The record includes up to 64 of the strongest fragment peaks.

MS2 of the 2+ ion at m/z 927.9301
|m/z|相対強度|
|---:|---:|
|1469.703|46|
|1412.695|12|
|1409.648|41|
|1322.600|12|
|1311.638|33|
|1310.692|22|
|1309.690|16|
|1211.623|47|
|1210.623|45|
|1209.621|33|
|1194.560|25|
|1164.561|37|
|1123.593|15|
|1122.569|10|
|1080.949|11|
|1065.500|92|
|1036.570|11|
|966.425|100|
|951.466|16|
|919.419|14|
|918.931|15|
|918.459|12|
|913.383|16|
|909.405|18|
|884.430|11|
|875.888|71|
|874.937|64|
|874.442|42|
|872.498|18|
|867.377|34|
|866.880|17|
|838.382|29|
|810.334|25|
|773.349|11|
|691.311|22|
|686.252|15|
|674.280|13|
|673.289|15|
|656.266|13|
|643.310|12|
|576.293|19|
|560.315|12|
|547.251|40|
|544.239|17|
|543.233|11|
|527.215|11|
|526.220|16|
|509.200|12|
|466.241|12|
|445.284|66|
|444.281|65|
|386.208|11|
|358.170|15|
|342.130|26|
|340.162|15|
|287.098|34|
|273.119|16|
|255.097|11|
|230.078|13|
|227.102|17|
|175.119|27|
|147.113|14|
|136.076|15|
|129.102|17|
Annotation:
y1 +R: 175.119
y3 +QY: 466.241
y6 +NDD: 810.334
y7 +V: 909.405
y8 +G: 966.425
y9 +V: 1065.500
y10 +V: 1164.561
y11 +F: 1311.638
y12 +T: 1412.695
y13 +G: 1469.703
b2 +GD[+57.0215]: 230.078
b3 +G: 287.098
b6 +VGT: 544.239
b7 +F: 691.311
b6-H2O: 526.220
b7-H2O: 673.289
precursor-H2O^2+: 918.931
precursor-NH3^2+: 919.419
Y immonium: 136.076
Sequence: GD[+57.0215]GVGTFVVGVNDDQYR
Confidence: 35%
Alternatives: [+57.0215]-GDGVGTFVVGVNDDQYR, probability 30%
These differ only in where the modification sits.
Precursor neutral mass: 1853.846 Da

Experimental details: The sample: organism: Synechococcus; treatment: uninfected. Protein cleavage by trypsin. Note that the data were acquired on Q Exactive with HCD fragmentation.